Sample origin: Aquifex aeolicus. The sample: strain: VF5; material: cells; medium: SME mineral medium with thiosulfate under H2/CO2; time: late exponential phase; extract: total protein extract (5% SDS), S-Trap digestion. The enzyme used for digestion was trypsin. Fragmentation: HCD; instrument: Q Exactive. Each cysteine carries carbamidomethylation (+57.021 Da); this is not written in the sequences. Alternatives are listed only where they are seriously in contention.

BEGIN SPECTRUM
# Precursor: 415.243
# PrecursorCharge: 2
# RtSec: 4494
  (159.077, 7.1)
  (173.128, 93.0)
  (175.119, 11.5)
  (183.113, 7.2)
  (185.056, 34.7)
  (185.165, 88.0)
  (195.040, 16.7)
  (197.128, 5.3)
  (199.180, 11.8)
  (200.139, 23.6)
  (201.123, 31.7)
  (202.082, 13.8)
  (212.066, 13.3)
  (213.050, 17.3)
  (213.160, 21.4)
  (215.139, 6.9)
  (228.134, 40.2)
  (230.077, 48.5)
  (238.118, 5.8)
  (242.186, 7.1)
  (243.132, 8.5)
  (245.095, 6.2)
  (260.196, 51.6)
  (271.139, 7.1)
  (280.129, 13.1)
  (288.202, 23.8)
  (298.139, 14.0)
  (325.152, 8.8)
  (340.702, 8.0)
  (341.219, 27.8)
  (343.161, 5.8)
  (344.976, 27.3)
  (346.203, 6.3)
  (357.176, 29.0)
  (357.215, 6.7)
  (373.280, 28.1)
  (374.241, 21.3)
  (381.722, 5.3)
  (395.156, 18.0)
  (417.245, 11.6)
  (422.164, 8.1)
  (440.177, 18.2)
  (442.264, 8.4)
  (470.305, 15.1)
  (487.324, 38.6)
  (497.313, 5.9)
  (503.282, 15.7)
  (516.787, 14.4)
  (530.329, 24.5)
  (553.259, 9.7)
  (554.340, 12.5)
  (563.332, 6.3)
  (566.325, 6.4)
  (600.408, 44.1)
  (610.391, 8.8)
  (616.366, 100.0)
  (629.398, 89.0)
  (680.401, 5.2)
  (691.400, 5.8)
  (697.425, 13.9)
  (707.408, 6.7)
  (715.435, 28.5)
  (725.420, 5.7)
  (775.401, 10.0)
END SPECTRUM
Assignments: [(260.20, "y2 +LK"), (373.28, "y3 +L"), (487.32, "y4 +N"), (600.41, "y5 +L"), (230.08, "b2 +DN"), (343.16, "b3 +L"), (242.19, "y2-18"), (697.43, "y6-17"), (212.07, "b2-18"), (213.05, "b2-17"), (325.15, "b3-18"), (440.18, "b4-17"), (553.26, "b5-17"), (202.08, "a2"), (341.22, "internal LNL")]
Leading candidate: DNLNLLK - confident, 98%
PTMs: none | Monoisotopic mass: 828.4705 Da | Backbone bonds with an ion: 4 of 6 | Observed mass: 828.471 Da